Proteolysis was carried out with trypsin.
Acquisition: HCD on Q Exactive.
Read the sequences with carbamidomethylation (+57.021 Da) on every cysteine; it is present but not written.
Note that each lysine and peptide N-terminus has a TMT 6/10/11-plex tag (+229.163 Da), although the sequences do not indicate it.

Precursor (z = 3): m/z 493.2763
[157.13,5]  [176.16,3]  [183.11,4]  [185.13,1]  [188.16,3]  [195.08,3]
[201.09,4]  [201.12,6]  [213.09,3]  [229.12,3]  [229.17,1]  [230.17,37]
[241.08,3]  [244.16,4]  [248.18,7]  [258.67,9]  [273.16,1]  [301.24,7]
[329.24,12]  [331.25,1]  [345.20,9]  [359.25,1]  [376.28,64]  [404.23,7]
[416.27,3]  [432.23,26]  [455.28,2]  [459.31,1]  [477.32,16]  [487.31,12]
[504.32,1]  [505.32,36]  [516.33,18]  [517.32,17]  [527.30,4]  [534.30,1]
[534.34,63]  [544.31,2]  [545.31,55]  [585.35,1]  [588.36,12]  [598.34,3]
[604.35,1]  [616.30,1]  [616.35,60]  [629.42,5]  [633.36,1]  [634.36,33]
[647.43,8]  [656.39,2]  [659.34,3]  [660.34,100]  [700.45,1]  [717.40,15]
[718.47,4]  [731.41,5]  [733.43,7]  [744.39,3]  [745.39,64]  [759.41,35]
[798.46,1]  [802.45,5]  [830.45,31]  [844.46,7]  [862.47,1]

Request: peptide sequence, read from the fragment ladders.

The precursor at m/z 493.2763, charge 3+, has a neutral mass of 1476.807 Da.

Reading the y ions from the C-terminus, with water plus a proton (19.018) as the start:
y1 376.28: +357.26 = K(+229.16)
y2 505.32: +129.04 = E
y3 634.36: +129.04 = E
y4 733.43: +99.07 = V
y5 862.47: +129.04 = E
Last y -> MH+ (whole peptide): 615.34 = a gap (residues unknown)

Reading from the N-terminal end, the b series starts at a proton (1.007):
b1 345.20: +344.19 = D with the terminal +229.16
b2 432.23: +87.03 = S
b3 545.31: +113.08 = L/I
b4 616.35: +71.04 = A
b5 745.39: +129.04 = E
b6 844.46: +99.07 = V
The whole peptide (MH+ - H2O) lies 615.34 above the last b ion, matching a gap (residues unknown)

Answer: the peptide is DSLAEVEEK, with calculated mass 1476.808 Da. The steps do not tell L from I, so the letters chosen there are not shown by the ladders.

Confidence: 0.99
Peak labels:
- int LA-CO, 157.13
- int SL-H2O, 183.11
- int LA, 185.13
- int AE, 201.09
- int SL, 201.12
- int EV, 229.12
- cleaved tag, 230.17
- y2-H2O++, 244.16
- b1, 345.20
- y1-NH3, 359.25
- y1, 376.28
- a2, 404.23
- b2, 432.23
- y2-H2O, 487.31
- y2, 505.32
- a3, 517.32
- b3-H2O, 527.30
- b3, 545.31
- a4, 588.36
- b4-H2O, 598.34
- b4, 616.35
- y3, 634.36
- a5, 717.40
- y4, 733.43
- b5, 745.39
- b6, 844.46
- y5, 862.47
Further peaks fit a co-eluting peptide: VSEDVAIGTK, 3+, precursor 492.96. Ions: b2 416.27, y2 477.32, y3 534.34, y4 647.43, b4 660.34, y5 718.47, b5 759.41, b6 830.45